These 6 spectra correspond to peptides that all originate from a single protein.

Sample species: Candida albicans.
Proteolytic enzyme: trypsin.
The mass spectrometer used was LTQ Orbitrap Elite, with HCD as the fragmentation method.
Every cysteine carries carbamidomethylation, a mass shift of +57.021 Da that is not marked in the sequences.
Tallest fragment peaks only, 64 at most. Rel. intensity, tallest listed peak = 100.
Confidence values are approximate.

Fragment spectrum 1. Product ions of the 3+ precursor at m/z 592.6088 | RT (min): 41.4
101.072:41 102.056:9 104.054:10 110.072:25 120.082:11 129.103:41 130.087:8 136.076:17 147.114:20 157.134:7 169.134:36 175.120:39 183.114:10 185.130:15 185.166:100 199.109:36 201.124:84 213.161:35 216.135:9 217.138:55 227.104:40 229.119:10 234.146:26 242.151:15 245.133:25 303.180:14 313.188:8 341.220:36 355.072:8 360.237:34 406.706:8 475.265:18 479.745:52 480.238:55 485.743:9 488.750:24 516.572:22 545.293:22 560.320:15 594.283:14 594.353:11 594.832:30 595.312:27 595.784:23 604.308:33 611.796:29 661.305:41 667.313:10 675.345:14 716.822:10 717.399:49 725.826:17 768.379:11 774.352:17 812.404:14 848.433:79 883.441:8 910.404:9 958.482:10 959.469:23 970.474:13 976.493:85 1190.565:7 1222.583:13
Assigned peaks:
- 102.06: E immonium
- 104.05: M immonium
- 110.07: H immonium
- 136.08: Y immonium
- 175.12: y1
- 201.12: a2
- 229.12: b2
- 303.18: y3
- 406.71: y7++
- 485.74: y9++
- 516.57: y14+++
- 560.32: y5
- 595.78: y11++
- 661.31: y12++
- 675.35: y6
- 716.82: y13-H2O++
- 725.83: y13++
- 774.35: y14++
- 812.40: y7
- 883.44: y8
- 970.47: y9
- 1190.57: y11
What it could be: {"DIPEMGYSAHDKEGAR": "99%"}

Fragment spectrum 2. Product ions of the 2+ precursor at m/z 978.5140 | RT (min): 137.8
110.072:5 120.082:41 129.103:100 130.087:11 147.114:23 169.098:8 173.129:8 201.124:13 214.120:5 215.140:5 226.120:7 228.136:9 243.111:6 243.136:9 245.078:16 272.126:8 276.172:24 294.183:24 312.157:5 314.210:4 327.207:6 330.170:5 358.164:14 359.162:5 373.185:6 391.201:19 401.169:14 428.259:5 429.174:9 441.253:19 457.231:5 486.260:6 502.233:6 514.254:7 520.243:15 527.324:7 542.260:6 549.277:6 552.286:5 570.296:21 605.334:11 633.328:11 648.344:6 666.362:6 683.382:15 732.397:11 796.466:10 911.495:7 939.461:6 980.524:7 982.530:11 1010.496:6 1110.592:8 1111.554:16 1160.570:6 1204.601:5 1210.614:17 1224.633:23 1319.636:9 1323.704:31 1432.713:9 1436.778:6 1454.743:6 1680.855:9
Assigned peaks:
- 120.08: F immonium
- 129.10: y1-H2O
- 130.09: y1-NH3
- 147.11: y1
- 214.12: int(VN)
- 215.14: int(EI-CO)
- 243.11: int(NQ)
- 243.14: int(EI)
- 245.08: int(DE)
- 276.17: b2
- 294.18: y2
- 327.21: int(IVN)
- 358.16: int(DEI)
- 373.19: b3-H2O
- 391.20: b3
- 429.17: int(NQAD)
- 441.25: y3
- 457.23: int(DEIV)
- 486.26: int(KDEI)
- 502.23: b4-H2O
- 520.24: b4
- 552.29: y4-H2O
- 570.30: y4
- 605.33: a5
- 633.33: b5
- 683.38: y5
- 732.40: b6
- 796.47: y6
- 911.50: y7
- 982.53: y8
- 1110.59: y9
- 1160.57: b10
- 1224.63: y10
- 1323.70: y11
- 1436.78: y12
- 1680.86: y14
What it could be: {"FKDEIVNQADIIEFFK": "99%"}

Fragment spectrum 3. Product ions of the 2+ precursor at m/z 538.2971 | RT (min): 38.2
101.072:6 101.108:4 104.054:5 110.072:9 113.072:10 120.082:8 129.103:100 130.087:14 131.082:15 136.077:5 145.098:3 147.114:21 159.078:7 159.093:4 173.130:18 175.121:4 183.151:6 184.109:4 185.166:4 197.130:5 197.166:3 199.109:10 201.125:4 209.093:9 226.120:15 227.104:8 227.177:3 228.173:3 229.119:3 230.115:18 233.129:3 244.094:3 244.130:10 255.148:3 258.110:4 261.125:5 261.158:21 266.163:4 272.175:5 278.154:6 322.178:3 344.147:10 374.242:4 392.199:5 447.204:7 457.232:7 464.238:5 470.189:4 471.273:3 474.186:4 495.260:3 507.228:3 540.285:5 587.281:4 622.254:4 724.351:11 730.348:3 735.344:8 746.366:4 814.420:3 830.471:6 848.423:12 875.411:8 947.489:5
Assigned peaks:
- 101.11: a1
- 104.05: M immonium
- 129.10: y1-H2O
- 130.09: y1-NH3
- 147.11: y1
- 228.17: b2
- 244.13: y2-NH3
- 261.16: y2
- 344.15: int(LDD)
- 392.20: y3
- 457.23: int(LLDD)
- 507.23: y4
- 622.25: y5
- 735.34: y6
- 848.42: y7
- 947.49: y8
What it could be: {"KVLLDDMNK": "99%"}

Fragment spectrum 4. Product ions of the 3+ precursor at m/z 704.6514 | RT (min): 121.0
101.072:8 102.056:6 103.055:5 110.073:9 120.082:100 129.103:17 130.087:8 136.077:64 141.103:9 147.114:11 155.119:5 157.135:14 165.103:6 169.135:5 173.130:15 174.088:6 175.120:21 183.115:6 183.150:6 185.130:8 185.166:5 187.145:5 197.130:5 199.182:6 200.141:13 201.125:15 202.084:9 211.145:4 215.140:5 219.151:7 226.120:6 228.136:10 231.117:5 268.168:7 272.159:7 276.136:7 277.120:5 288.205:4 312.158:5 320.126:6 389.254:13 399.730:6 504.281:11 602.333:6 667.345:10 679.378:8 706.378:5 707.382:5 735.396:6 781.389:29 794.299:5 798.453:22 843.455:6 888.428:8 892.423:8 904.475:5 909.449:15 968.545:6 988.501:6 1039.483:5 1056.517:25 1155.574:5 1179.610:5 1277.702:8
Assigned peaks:
- 101.07: Q immonium
- 120.08: F immonium
- 136.08: Y immonium
- 174.09: a2
- 175.12: y1
- 187.15: int(TI-CO)
- 197.13: int(TI-H2O)
- 202.08: b2
- 215.14: int(TI)
- 276.14: int(FQ)
- 288.21: y2
- 320.13: int(FGD)
- 389.25: y3
- 504.28: y4
- 667.35: y5
- 781.39: y6
- 794.30: b8
- 892.42: y7-NH3
- 909.45: y7
- 1039.48: y8-NH3
- 1056.52: y8
What it could be: {"NSDGTFGDYVFQNYDTIR": "99%"}

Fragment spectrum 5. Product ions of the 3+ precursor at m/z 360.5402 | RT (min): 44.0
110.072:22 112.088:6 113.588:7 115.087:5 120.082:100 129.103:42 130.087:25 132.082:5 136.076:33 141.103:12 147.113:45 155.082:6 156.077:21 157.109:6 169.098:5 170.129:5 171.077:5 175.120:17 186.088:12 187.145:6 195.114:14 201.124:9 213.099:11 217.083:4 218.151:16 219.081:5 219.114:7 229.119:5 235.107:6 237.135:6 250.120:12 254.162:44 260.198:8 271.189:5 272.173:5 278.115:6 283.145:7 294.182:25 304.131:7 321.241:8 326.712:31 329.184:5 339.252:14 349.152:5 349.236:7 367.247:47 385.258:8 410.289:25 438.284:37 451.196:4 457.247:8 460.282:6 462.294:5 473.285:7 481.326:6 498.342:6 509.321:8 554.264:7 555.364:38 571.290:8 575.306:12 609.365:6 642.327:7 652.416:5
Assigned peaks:
- 112.09: R-NH3 immonium
- 120.08: F immonium
- 129.10: y1-H2O
- 130.09: y1-NH3
- 136.08: Y immonium
- 147.11: y1
- 175.12: b3-H2O++
- 186.09: int(AN)
- 237.14: b2-NH3
- 250.12: int(NY-CO)
- 254.16: b2
- 278.12: int(NY)
- 294.18: y2
- 339.25: a3
- 349.15: int(ANY)
- 349.24: b3-H2O
- 367.25: b3
- 410.29: a4
- 438.28: b4
- 457.25: y3
- 481.33: a5
- 509.32: b5
- 554.26: y4-NH3
- 571.29: y4
- 642.33: y5
What it could be: {"RPIAANYFK": "99%"}

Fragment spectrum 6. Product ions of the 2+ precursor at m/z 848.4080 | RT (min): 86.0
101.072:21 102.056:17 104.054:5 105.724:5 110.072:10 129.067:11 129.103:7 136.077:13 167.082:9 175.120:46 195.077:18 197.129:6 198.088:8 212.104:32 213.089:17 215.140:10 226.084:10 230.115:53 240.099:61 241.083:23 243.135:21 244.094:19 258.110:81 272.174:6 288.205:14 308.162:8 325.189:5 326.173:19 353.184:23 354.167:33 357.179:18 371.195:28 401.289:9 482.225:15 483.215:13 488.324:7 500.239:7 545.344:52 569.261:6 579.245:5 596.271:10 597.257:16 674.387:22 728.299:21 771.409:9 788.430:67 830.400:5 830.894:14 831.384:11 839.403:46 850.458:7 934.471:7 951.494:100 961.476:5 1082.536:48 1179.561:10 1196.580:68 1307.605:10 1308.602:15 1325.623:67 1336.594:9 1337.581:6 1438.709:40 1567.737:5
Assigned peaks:
- 101.07: a1
- 102.06: E immonium
- 104.05: M immonium
- 136.08: Y immonium
- 175.12: y1
- 215.14: int(EI-CO)
- 226.08: int(EN-H2O)
- 230.12: a2
- 240.10: b2-H2O
- 241.08: b2-NH3
- 243.14: int(EI)
- 244.09: int(EN)
- 258.11: b2
- 288.21: y2
- 353.18: b3-H2O
- 354.17: b3-NH3
- 357.18: int(IEN)
- 371.20: b3
- 401.29: y3
- 482.23: b4-H2O
- 483.22: b4-NH3
- 488.32: y4
- 500.24: b4
- 545.34: y5
- 596.27: b5-H2O
- 597.26: b5-NH3
- 674.39: y6
- 728.30: b6-NH3
- 771.41: y7-NH3
- 788.43: y7
- 839.40: p-H2O++
- 934.47: y8-NH3
- 951.49: y8
- 1082.54: y9
- 1179.56: y10-NH3
- 1196.58: y10
- 1307.61: y11-H2O
- 1308.60: y11-NH3
- 1325.62: y11
- 1438.71: y12
What it could be: {"QEIENMYNEGSLIR": "99%"}

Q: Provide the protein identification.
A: Medium-chain fatty acid-CoA ligase (FAA21, A0A1D8PJI7).

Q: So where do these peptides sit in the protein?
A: NSDGTFGDYVFQNYDTIR (88-105), DIPEMGYSAHDKEGAR (499-514), FKDEIVNQADIIEFFK (626-641), KVLLDDMNK (647-655), RPIAANYFK (692-700), QEIENMYNEGSLIR (701-714).

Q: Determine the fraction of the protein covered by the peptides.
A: They cover 11% of the protein, 82 of its 718 residues.